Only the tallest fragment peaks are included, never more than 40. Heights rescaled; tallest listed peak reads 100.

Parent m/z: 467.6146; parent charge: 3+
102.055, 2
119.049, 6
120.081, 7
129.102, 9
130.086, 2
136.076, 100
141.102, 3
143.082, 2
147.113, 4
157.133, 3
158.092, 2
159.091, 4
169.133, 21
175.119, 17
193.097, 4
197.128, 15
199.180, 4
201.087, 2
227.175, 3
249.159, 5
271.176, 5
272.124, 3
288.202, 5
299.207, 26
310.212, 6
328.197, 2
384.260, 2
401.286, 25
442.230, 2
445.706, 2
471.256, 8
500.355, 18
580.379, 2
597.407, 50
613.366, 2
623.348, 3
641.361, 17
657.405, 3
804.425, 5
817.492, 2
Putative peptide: KAAAELGYPVIIR (almost certain)
PTMs: none
Formula: C65H109N17O17
Calculated monoisotopic mass: 1399.8187 Da
Precursor mass error: +2.3 ppm
Bond coverage: 9 of 12
Neutral mass: 1399.822 Da
Stretches of unproven order: K1-A3, A4-E5
Peak identities:
E immonium	102.055
Y immonium	136.076
internal AA	143.082
y1-NH3	158.092
internal PV-CO	169.133
y1	175.119
internal PV	197.128
internal II-CO	199.180
internal AE	201.087
internal II	227.175
b3	271.176
internal AAE	272.124
y2	288.202
y5^2+	299.207
internal PVI	310.212
y3-NH3	384.260
y3	401.286
b5	471.256
y4	500.355
y5-NH3	580.379
y5	597.407
a7	613.366
b7-H2O	623.348
b7	641.361
b8	804.425
y7	817.492

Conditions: Digestion of the proteins employed trypsin. Spectra were recorded on Q Exactive using HCD fragmentation.